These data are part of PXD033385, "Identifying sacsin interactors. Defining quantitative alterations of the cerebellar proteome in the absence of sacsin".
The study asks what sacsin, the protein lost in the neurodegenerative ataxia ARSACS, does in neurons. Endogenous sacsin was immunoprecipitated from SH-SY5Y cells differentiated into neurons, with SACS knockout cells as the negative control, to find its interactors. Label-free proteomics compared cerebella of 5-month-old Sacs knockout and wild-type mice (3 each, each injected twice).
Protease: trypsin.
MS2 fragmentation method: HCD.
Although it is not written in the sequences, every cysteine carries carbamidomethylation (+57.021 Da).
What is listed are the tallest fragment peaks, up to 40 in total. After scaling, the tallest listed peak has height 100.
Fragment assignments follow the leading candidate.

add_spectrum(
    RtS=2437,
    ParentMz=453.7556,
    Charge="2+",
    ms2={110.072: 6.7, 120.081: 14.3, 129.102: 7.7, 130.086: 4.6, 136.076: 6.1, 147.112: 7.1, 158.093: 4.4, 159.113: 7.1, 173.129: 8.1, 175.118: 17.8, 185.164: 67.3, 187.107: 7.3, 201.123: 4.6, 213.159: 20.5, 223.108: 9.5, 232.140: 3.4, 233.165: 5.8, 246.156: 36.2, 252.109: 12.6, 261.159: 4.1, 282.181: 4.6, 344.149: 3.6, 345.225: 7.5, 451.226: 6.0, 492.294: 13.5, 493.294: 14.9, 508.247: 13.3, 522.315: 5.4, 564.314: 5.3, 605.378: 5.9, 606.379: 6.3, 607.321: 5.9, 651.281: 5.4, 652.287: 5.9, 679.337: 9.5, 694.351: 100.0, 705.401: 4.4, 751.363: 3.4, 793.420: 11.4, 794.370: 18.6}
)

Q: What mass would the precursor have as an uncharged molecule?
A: Neutral mass: 905.497 Da; formula: (m/z − 1.00728) × 2.

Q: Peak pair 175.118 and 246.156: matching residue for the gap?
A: They sit 71.038 apart, and that matches alanine (A) (residue mass 71.037).

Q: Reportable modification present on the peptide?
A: Modifications to report: none.

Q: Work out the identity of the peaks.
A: y1+ at 175.118, y2+ at 246.156, y4+ at 508.247, y5+ at 607.321, y6+ at 694.351, y7+ at 793.420, b2+ at 213.159, y1-NH3+ at 158.093, b3-H2O+ at 282.181, a2+ at 185.164, int VS-CO at 159.113, int VS at 187.107, immonium F at 120.081

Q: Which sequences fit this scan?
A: LVSVFDAR, 0.99
Probable second peptide in the scan: HNPTSNVLFLGR, 3+, precursor 452.25. Ions: y2+ at 232.140, b2+ at 252.109, y3+ at 345.225, y4+ at 492.294, y5+ at 605.378, b6+ at 651.281